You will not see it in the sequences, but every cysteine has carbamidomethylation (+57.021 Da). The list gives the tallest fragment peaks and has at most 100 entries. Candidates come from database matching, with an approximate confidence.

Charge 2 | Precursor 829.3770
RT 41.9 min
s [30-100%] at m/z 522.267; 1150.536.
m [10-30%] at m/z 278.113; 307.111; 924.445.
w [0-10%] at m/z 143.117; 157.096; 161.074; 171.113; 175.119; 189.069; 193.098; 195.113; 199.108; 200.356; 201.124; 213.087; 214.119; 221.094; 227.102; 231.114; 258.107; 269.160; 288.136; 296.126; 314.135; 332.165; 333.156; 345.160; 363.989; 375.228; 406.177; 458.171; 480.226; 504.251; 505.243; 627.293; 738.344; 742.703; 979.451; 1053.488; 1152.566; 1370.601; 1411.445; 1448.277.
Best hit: GMVGYPESVTDPSYR (high)
PTMs: none | Monoisotopic mass: 1656.7454 Da | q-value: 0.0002 | Specificity: one end was not made by the enzyme | Stretches of unproven order: G1-M2, S8-V9, T10-D11, P12-Y14
Ions assigned: 157.10 [internal-VG], 161.07 [a2], 175.12 [y1], 189.07 [b2], 193.10 [internal-GY-CO], 199.11 [internal-PE-CO], 201.12 [internal-VT], 213.09 [internal-DP], 221.09 [internal-GY], 227.10 [internal-PE], 288.14 [b3], 296.13 [internal-PES-H2O], 314.14 [internal-PES], 345.16 [b4], 504.25 [y4-H2O], 505.24 [y4-NH3], 522.27 [y4], 738.34 [y6], 924.45 [y8], 1053.49 [y9], 1150.54 [y10], 1370.60 [y12]

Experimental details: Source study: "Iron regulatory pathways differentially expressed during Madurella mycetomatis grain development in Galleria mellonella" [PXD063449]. The analysed material came from Madurella mycetomatis. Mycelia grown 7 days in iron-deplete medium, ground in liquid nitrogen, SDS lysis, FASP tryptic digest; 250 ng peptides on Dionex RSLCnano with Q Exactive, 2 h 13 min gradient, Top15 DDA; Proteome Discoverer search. The sample was digested using trypsin. Note that the data were acquired on Q Exactive with HCD fragmentation.